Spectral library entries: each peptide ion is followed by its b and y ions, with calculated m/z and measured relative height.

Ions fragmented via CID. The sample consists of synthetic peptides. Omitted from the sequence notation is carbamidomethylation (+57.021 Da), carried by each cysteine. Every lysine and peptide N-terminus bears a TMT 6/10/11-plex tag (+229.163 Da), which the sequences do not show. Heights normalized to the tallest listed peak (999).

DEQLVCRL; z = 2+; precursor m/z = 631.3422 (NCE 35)
288.203 50 y2
345.197 460 b1
448.234 120 y3
474.240 340 b2
547.302 140 y4
565.795 829 b7^2
602.298 420 b3
660.386 130 y5
715.382 659 b4
788.445 460 y6
814.451 999 b5
917.487 769 y7
974.481 220 b6

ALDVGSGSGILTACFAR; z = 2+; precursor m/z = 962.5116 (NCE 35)
414.291 12 b2
529.318 36 b3
812.412 24 y16^2
916.494 71 b8
973.515 119 b9
1008.530 119 y9
1086.599 190 b10
1095.562 95 y10
1152.583 178 y11
1199.683 166 b11
1239.615 143 y12
1296.636 571 y13
1300.731 71 b12
1371.768 48 b13
1395.705 999 y14
1510.732 250 y15
1531.799 36 b14
1623.816 166 y16
1678.867 24 b15
1749.904 95 b16

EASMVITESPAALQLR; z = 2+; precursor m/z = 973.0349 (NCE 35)
359.213 260 b1
416.262 90 y3
428.256 20 y8^2
430.250 180 b2
492.777 30 y9^2
517.282 200 b3
529.346 60 y4
543.301 40 y10^2
600.383 170 y5
648.322 559 b4
649.377 70 y12^2
671.420 110 y6
714.898 60 y13^2
747.391 999 b5
758.414 40 y14^2
768.473 519 y7
793.932 40 y15^2
855.505 979 y8
860.475 759 b6
961.523 400 b7
984.547 200 y9
1085.595 839 y10
1090.565 360 b8
1177.597 310 b9
1198.679 999 y11
1274.650 50 b10
1297.747 480 y12
1345.687 50 b11
1416.724 80 b12
1428.788 260 y13
1515.820 330 y14
1529.808 130 b13
1586.857 320 y15
1657.867 50 b14
1770.951 100 b15

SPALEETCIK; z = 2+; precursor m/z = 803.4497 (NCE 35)
317.202 350 b1
376.276 350 y1
414.255 10 b2
485.292 190 b3
489.360 160 y2
561.307 10 y7^2
598.376 220 b4
645.352 250 y9^2
649.390 230 y3
727.419 340 b5
750.438 460 y4
856.461 260 b6
879.481 420 y5
957.509 120 b7
1008.523 410 y6
1117.540 140 b8
1121.607 190 y7
1192.645 70 y8
1230.624 190 b9
1289.697 999 y9

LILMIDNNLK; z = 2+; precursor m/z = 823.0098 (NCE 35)
376.276 90 y1
489.360 50 y2
603.403 749 y3
700.463 20 b4
813.547 20 b5
945.557 30 y6
1042.617 999 b7
1156.660 160 b8
1269.744 110 b9